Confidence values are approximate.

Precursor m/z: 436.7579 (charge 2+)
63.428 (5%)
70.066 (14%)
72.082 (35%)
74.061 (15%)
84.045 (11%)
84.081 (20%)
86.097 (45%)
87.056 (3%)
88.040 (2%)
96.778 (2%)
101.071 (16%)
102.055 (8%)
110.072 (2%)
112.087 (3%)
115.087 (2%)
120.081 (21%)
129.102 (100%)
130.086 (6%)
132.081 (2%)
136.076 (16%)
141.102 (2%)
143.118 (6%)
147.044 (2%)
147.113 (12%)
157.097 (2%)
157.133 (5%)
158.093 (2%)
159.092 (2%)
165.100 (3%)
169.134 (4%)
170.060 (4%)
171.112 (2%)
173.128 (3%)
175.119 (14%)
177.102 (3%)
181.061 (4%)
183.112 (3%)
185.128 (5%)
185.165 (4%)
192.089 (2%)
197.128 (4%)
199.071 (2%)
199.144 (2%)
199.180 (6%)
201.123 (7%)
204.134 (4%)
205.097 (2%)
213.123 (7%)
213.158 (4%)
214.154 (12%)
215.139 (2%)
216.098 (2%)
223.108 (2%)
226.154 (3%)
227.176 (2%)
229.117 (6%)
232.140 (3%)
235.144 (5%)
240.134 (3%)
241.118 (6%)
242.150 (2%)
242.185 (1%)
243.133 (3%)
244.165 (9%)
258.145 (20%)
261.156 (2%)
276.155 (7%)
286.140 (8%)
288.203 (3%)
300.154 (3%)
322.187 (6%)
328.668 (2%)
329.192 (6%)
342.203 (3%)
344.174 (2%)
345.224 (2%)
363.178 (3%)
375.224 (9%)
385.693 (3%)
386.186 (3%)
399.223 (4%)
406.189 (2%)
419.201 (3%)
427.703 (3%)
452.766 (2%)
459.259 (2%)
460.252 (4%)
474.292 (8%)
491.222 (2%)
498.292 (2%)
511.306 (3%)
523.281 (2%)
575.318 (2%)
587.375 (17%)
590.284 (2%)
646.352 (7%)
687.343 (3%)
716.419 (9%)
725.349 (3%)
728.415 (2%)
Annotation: 147.113 y(1), 276.155 y(2), 375.224 y(3), 474.292 y(4), 587.375 y(5), 716.419 y(6), 157.097 b(1), 286.140 b(2), 399.223 b(3), 498.292 b(4), 130.086 y(1)-NH3, 129.102 a(1), 258.145 a(2), 185.165 internal-IV-CO, 199.144 internal-VV, 201.123 internal-VE-CO, 213.158 internal-IV, 215.139 internal-EI-CO, 229.117 internal-VE, 243.133 internal-EI, 342.203 internal-EIV, 72.082 imm V, 84.045 imm E-H2O, 84.081 imm K-NH3, 86.097 imm L/I, 102.055 imm E
Hits:
1. [Carbamidomethyl]-VEIVVEK | probable
Theoretical neutral mass: 871.5015 Da | Backbone bonds with an ion: 6 of 6 | Residues whose order the peaks leave open: none

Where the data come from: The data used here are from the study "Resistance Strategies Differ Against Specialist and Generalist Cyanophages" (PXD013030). Sample details: organism: Synechococcus; treatment: cyanophage infection. Proteins were proteolysed with trypsin. Spectra were acquired by HCD fragmentation; the instrument was Q Exactive.